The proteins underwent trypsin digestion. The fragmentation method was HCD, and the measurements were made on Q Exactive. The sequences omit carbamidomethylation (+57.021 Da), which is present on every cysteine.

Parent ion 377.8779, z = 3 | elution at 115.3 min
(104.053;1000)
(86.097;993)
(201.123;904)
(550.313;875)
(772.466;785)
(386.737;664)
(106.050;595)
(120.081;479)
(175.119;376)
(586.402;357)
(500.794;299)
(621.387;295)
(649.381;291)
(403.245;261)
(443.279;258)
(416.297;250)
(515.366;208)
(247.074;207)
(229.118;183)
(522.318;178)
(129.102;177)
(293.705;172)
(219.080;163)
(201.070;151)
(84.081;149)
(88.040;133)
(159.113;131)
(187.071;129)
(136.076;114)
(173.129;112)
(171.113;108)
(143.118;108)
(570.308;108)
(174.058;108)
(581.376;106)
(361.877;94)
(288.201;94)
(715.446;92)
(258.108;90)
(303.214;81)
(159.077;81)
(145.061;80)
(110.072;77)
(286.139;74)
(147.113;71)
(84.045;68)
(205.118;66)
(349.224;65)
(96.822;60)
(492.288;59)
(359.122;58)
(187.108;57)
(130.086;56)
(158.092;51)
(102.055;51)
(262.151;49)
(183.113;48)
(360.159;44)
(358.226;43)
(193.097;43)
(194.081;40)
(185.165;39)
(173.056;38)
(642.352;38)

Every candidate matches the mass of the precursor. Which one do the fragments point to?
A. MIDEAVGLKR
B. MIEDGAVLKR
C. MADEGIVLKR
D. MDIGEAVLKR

D, which is MDIGEAVLKR.

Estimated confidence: 99%
Interpreted peaks:
ion	m/z
y1	175.12
y2	303.21
y3	416.30
y4	515.37
y5	586.40
y5 2+	293.71
y6	715.45
y6 2+	358.23
y7	772.47
y7 2+	386.74
y8 2+	443.28
y9 2+	500.79
b2	247.07
b3	360.16
y1-NH3	158.09
y6-H2O 2+	349.22
a2	219.08
internal IG-CO	143.12
internal GE-CO	159.08
internal IG	171.11
internal GE	187.07
internal DI-CO	201.12
internal DI	229.12
internal GEA	258.11
internal DIG	286.14
immonium E-H2O	84.05
immonium K-NH3	84.08
immonium L/I	86.10
immonium D	88.04
immonium E	102.06
immonium M	104.05